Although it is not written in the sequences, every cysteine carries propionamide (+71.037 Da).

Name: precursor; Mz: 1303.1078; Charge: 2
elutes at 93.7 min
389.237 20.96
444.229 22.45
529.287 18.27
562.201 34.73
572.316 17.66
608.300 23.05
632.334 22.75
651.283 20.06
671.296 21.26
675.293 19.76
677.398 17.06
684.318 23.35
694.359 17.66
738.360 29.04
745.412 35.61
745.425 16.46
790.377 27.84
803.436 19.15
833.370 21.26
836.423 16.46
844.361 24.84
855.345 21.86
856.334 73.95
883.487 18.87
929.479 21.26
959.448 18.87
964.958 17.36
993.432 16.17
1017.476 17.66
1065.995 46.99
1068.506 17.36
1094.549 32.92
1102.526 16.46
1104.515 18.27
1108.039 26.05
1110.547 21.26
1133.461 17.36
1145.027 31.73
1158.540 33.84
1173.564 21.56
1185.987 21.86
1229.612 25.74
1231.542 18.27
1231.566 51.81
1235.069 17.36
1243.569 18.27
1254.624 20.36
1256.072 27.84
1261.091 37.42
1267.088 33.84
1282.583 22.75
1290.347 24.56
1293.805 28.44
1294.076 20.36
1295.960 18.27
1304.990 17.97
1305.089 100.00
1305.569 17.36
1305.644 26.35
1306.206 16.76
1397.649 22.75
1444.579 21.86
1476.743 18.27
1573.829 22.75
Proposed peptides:
1. M(ox)LCEQYYLVAPELEVEEFNAK: low
2. GESAMWRQRM(ox)QQMSEQVHTLR: very low
Different peptides fit this precursor.
Peak identities, taking the likeliest candidate: y5 at 608.300 | y7 at 836.423 | b6 at 855.345 | y20++ at 1229.612

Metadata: Sample from Homo sapiens. Sample details: material: cerebral cortex; clinical group: chronic traumatic encephalopathy; extract: sarkosyl-insoluble fraction. The digesting enzyme was trypsin. Spectrometer: timsTOF Pro.